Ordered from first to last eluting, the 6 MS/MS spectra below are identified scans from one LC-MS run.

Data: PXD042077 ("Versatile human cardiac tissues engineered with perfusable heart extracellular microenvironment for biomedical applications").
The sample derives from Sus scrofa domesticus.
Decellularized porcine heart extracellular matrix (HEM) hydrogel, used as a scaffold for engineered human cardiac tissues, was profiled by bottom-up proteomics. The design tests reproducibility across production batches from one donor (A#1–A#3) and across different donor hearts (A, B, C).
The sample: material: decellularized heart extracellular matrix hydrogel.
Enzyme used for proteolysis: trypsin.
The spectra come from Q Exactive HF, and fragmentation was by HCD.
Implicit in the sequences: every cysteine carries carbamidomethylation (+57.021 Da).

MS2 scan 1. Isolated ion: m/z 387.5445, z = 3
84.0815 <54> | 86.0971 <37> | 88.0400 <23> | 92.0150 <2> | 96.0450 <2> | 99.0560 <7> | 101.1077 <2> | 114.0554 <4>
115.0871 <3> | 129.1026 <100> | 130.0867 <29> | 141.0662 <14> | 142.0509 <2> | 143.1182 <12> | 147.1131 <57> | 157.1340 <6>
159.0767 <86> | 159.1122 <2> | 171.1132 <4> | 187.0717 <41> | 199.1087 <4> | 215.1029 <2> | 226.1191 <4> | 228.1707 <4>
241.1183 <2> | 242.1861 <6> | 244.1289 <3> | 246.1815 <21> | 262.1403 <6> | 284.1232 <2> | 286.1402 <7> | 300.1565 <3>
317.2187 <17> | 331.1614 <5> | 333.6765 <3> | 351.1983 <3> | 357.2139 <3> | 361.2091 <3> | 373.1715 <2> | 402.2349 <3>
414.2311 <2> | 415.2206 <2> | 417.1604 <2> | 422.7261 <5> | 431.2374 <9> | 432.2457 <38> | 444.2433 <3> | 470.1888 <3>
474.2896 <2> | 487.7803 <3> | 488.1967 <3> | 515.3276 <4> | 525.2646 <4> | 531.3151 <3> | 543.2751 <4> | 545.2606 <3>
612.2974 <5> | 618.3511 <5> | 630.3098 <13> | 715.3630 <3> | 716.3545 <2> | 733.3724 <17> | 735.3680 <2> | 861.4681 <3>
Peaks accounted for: y(1) +K (147.1131); y(2) +V (246.1815); y(3) +A (317.2187); y(3)²⁺ (159.1122); y(4) +D (432.2457); y(5) +V (531.3151); y(6) +S (618.3511); y(7) +D (733.3724); y(8) +K (861.4681); y(8)²⁺ (431.2374); y(9)²⁺ +L (487.7803); b(2) +DA (187.0717); b(3) +L (300.1565); b(5) +KD (543.2751); b(6) +S (630.3098); y(1)-H2O (129.1026); y(1)-NH3 (130.0867); y(2)-H2O (228.1707); y(4)-H2O (414.2311); y(4)-NH3 (415.2206); y(7)-H2O (715.3630); y(8)-NH3²⁺ (422.7261); b(5)-H2O (525.2646); b(6)-H2O (612.2974); a(1) (88.0400); a(2) (159.0767); int(AV-CO) (143.1182); int(AV) (171.1132); int(VD) (215.1029); int(LK) (242.1861); int(KD) (244.1289); int(VDA) (286.1402); int(KDS) (331.1614); int(LKD) (357.2139); int(SVDA) (373.1715); int(DSVD) (417.1604); int(LKDS) (444.2433); imm. K-NH3 (84.0815); imm. L/I (86.0971); imm. K (101.1077)
Likeliest peptide: DALKDSVDAVK - 99%

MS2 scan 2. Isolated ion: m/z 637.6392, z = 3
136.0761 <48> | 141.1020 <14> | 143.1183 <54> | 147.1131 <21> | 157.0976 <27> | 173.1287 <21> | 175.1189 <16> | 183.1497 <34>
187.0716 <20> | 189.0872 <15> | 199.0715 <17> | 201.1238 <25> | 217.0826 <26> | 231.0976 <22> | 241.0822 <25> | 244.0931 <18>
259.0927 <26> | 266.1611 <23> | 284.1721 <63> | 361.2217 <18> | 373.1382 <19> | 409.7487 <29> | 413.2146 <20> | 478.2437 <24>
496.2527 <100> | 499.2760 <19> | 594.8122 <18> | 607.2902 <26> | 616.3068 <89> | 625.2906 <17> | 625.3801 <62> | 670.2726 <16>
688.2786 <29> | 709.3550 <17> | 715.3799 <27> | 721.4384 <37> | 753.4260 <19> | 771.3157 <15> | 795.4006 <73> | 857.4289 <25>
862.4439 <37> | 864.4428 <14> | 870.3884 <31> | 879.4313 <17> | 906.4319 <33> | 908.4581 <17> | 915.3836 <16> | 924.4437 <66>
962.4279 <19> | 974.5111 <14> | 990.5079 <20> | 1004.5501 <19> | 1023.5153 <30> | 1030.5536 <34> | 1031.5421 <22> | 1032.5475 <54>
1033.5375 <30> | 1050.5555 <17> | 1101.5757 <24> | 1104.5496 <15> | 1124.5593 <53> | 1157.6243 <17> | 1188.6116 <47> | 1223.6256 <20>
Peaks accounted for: y(1) +K (147.1131); y(2) +H (284.1721); y(4) +PD (496.2527); y(5) +E (625.2906); y(7) +GL (795.4006); y(8) +E (924.4437); y(9) +V (1023.5153); y(10) +T (1124.5593); y(11) +V (1223.6256); b(2) +VG (157.0976); b(7) (688.2786); y(2)-H2O (266.1611); y(4)-H2O (478.2437); y(5)-H2O (607.2902); b(7)-H2O (670.2726); b(9)-H2O (870.3884); int(GGE) (244.0931); int(GGEE) (373.1382)
Likeliest peptide: VGGEESEVTVEGLEPDHK - 99%

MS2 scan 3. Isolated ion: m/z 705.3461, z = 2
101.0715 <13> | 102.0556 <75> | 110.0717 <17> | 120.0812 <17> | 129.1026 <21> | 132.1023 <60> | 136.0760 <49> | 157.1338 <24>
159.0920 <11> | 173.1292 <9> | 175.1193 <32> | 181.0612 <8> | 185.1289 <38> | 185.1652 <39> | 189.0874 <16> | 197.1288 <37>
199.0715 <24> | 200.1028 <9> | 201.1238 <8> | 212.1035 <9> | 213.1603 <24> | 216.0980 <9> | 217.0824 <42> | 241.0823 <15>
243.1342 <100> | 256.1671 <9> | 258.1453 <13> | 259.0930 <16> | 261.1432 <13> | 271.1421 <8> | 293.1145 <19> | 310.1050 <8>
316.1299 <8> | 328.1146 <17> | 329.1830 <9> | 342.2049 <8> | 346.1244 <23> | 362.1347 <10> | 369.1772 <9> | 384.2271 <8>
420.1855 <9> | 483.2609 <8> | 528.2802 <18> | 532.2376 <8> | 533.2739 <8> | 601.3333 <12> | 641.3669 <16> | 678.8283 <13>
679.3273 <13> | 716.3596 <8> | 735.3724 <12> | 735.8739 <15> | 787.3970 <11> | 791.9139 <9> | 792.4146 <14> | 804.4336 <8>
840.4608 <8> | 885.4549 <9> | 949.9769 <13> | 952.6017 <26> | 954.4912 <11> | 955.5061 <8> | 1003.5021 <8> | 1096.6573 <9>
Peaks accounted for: y(1) +L (132.1023); y(2) +E (261.1432); b(2) +LA (185.1289); b(3) +A (256.1671); b(4) +Q (384.2271); b(6) +SG (528.2802); b(7) +L (641.3669); b(8) +Y (804.4336); y(2)-H2O (243.1342); b(8)-NH3 (787.3970); a(2) (157.1338); int(SGL) (258.1453); int(AAQ) (271.1421); int(ESE-H2O) (328.1146); int(ESE) (346.1244); imm. Q (101.0715); imm. E (102.0556); imm. Y (136.0760)
Likeliest peptide: LAAQSGLYESEEL - 99%

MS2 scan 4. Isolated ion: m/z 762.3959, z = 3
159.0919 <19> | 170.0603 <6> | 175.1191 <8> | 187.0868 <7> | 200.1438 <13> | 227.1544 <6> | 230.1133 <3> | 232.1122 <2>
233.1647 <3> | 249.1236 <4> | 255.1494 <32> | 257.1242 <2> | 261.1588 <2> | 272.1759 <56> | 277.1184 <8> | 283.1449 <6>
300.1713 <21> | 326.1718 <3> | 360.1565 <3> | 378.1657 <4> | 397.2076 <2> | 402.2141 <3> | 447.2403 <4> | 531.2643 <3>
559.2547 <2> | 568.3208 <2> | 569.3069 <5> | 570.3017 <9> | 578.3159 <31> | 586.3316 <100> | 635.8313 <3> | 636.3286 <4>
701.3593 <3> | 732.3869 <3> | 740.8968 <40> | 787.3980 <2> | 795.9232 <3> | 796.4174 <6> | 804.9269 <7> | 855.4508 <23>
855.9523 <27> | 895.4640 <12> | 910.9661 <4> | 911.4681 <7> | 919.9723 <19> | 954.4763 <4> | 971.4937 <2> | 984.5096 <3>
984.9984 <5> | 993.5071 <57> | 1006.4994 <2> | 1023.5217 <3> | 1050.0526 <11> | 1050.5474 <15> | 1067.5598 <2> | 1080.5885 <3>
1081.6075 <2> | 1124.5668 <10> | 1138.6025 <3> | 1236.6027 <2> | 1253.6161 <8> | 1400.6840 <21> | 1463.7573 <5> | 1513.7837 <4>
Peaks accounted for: y(1) +R (175.1191); y(5) (586.3316); y(6) +D (701.3593); y(10)²⁺ (578.3159); y(11)²⁺ +D (635.8313); y(13)²⁺ +PL (740.8968); y(14)²⁺ +Q (804.9269); y(15)²⁺ +T (855.4508); y(16)²⁺ +E (919.9723); y(17)²⁺ +F (993.5071); y(18)²⁺ +L (1050.0526); b(2) +WL (300.1713); b(3) +F (447.2403); b(17)²⁺ (1006.4994); y(5)-H2O (568.3208); y(5)-NH3 (569.3069); y(8)-NH3 (954.4763); y(9)-NH3 (1067.5598); y(10)-NH3 (1138.6025); y(11)-NH3 (1253.6161); y(13)-NH3 (1463.7573); y(13)-NH3²⁺ (732.3869); y(14)-H2O²⁺ (795.9232); y(14)-NH3²⁺ (796.4174); y(16)-H2O²⁺ (910.9661); y(16)-NH3²⁺ (911.4681); y(17)-H2O²⁺ (984.5096); y(17)-NH3²⁺ (984.9984); a(2) (272.1759); int(TQ) (230.1133); int(LF-CO) (233.1647); int(FE-CO) (249.1236); int(LF) (261.1588); int(FE) (277.1184); int(PLD) (326.1718); int(FET-H2O) (360.1565); int(FET) (378.1657); int(PLDA) (397.2076); imm. W (159.0919); y(11)²⁺ 13C (636.3286); y(15)²⁺ 13C (855.9523); y(18)²⁺ 13C (1050.5474)
Likeliest peptide: WLFETQPLDAINRDPSQVR - 99%

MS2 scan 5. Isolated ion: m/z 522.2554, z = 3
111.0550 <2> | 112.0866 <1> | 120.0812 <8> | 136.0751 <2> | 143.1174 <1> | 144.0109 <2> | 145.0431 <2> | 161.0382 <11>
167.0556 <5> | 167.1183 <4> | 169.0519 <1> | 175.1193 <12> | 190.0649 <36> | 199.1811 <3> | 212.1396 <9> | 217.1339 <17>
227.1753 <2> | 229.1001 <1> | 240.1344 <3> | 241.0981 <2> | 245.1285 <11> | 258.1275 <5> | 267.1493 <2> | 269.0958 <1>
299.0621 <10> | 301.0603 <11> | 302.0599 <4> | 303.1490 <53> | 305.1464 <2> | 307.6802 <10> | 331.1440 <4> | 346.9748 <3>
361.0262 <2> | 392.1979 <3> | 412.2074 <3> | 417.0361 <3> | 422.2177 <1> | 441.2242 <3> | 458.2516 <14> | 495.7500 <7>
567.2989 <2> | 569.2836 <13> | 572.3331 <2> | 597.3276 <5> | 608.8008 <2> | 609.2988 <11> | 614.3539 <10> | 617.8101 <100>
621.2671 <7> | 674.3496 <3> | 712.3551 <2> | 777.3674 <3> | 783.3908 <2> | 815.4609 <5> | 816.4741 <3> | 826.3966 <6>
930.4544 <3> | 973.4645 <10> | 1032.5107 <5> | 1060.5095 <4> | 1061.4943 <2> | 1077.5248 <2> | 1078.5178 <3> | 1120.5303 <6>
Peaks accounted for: y(1) +R (175.1193); y(6) (712.3551); y(7) +A (783.3908); y(7)²⁺ (392.1979); y(11)²⁺ (617.8101); y(11)³⁺ (412.2074); y(12)²⁺ +L (674.3496); b(3) +CGL (331.1440); y(11)-H2O²⁺ (608.8008); y(11)-NH3²⁺ (609.2988); a(2) (190.0649); a(3) (303.1490); imm. R-NH3 (112.0866)
Likeliest peptide: CGLTGHRAANSQHR - 90%

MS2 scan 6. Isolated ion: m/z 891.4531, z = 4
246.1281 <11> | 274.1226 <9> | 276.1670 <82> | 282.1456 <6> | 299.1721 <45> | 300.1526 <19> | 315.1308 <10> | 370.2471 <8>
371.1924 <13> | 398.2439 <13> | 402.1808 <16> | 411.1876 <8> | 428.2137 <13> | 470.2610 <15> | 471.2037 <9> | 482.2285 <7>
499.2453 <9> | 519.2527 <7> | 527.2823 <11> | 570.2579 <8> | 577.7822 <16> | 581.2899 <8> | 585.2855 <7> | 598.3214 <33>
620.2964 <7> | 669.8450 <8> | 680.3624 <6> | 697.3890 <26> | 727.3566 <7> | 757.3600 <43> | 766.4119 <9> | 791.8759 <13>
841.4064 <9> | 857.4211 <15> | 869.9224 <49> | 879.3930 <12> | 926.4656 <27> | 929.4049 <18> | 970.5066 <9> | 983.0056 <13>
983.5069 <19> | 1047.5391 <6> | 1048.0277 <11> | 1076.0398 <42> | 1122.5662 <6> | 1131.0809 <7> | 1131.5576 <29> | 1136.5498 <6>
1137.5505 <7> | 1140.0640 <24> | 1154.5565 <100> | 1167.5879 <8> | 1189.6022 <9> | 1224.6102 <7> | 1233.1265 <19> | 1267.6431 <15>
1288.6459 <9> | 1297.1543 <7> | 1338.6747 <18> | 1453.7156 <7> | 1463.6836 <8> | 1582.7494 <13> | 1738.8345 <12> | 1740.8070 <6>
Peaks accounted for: y(2) +TR (276.1670); y(5) +AGD (519.2527); y(6) +T (620.2964); y(7) +H (757.3600); y(9) +GD (929.4049); y(11) +PK (1154.5565); y(11)²⁺ (577.7822); y(12) +L (1267.6431); y(13) +A (1338.6747); y(13)²⁺ (669.8450); y(14) +D (1453.7156); y(14)²⁺ (727.3566); y(15) +E (1582.7494); y(15)²⁺ (791.8759); y(16)²⁺ +V (841.4064); y(17) +G (1738.8345); y(17)²⁺ (869.9224); y(18)²⁺ +L (926.4656); y(19)²⁺ +L (983.0056); y(20)²⁺ +E (1047.5391); y(21)²⁺ +G (1076.0398); y(22)²⁺ +Q (1140.0640); y(23)²⁺ +V (1189.6022); y(24)²⁺ +S (1233.1265); y(25)²⁺ +Q (1297.1543); b(3) +VQA (299.1721); b(4) +V (398.2439); b(5) +E (527.2823); b(6) +A (598.3214); b(7) +V (697.3890); b(8) +C (857.4211); b(9) +L (970.5066); y(11)-H2O (1136.5498); y(22)-NH3²⁺ (1131.5576); y(24)-NH3²⁺ (1224.6102); y(25)-NH3²⁺ (1288.6459); b(3)-NH3 (282.1456); b(6)-NH3 (581.2899); b(7)-NH3 (680.3624); b(11)-H2O (1167.5879); a(4) (370.2471); int(CL-CO) (246.1281); int(CL) (274.1226); int(QGE) (315.1308); int(AVEA) (371.1924); int(CLQ) (402.1808); int(QAVE) (428.2137); y(19)²⁺ 13C (983.5069); y(11)-H2O 13C (1137.5505)
Likeliest peptide: VQAVEAVCLQSVQGELLGVEDALPKGDHTAGDTR - 99%